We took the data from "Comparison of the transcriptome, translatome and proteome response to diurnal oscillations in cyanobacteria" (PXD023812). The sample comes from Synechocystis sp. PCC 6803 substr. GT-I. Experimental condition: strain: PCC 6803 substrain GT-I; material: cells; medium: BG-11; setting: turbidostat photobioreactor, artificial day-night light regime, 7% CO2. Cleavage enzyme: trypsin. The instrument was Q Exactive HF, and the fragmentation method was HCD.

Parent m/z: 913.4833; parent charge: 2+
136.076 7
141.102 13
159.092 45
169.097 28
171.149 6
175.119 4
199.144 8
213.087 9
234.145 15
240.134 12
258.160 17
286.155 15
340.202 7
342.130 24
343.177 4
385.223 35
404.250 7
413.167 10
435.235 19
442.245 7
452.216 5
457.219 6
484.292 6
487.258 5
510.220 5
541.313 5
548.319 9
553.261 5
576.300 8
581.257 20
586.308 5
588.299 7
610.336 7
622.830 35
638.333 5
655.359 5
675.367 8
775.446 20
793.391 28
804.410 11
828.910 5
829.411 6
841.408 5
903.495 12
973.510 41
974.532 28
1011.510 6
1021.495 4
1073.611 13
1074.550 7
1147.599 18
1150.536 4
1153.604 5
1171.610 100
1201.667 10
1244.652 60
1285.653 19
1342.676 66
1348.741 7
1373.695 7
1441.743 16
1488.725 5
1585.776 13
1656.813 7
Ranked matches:
1. VVWVGNPTPAQELPYR 0.99
Molecular formula: C85H128N22O23
Precursor mass error: -0.1 ppm
Intensity explained: 53%
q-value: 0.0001
Source protein: Slr1668 protein (slr1668, P74673)
Observed mass: 1824.952 Da
Fragment assignments: [(136.076, "immonium Y"), (141.102, "int. PA-CO"), (159.092, "immonium W"), (169.097, "int. PA"), (171.149, "a2"), (175.119, "y1"), (199.144, "b2"), (258.160, "int. VW-CO"), (286.155, "int. VW"), (343.177, "int. WVG"), (385.223, "b3"), (435.235, "y3"), (442.245, "int. VWVG"), (457.219, "int. WVGN"), (484.292, "b4"), (487.258, "y8 2+"), (541.313, "b5"), (548.319, "y4"), (586.308, "y10 2+"), (638.333, "b6-NH3"), (655.359, "b6"), (973.510, "y8"), (1074.550, "y9"), (1153.604, "y10-H2O"), (1171.610, "y10"), (1285.653, "y11"), (1342.676, "y12"), (1441.743, "y13")]